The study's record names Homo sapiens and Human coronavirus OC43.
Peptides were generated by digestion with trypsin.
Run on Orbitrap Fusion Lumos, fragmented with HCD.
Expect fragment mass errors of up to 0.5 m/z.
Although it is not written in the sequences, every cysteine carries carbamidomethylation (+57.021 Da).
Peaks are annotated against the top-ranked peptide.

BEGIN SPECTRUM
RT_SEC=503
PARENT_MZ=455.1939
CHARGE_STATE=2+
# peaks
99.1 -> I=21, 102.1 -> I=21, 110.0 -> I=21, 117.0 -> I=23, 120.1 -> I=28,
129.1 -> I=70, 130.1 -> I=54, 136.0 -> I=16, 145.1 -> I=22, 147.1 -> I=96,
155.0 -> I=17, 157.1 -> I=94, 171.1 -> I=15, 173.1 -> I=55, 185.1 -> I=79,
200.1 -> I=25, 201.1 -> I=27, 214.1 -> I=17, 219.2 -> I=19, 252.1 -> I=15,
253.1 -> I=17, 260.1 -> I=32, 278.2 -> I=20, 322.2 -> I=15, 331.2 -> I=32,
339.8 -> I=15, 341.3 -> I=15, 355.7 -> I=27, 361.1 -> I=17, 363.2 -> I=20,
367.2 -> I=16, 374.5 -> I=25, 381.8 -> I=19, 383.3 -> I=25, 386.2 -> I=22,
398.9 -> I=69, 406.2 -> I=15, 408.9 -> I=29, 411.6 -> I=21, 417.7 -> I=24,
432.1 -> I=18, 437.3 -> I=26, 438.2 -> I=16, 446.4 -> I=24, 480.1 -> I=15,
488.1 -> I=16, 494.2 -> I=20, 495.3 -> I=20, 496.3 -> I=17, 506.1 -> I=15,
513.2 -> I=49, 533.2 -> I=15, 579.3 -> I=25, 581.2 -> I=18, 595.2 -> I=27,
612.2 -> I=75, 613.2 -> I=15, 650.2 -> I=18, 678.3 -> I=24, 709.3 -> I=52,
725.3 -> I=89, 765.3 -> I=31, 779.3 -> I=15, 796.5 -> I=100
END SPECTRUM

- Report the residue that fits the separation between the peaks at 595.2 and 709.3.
  The gap amounts to 114.1; the matching residue is asparagine (N) at residue mass 114.0.

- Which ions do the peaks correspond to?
  147.1 y1 +K | 278.2 y2 +M | 480.1 y4 +MA | 595.2 y5 +D | 709.3 y6 +N | 201.1 b2 +AE | 129.1 y1-H2O | 260.1 y2-H2O | 331.2 y3-H2O | 173.1 a2 | 446.4 p-H2O++

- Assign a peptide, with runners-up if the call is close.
  AENDMAMK
Confidence in the match: 0.99
Competing matches: none close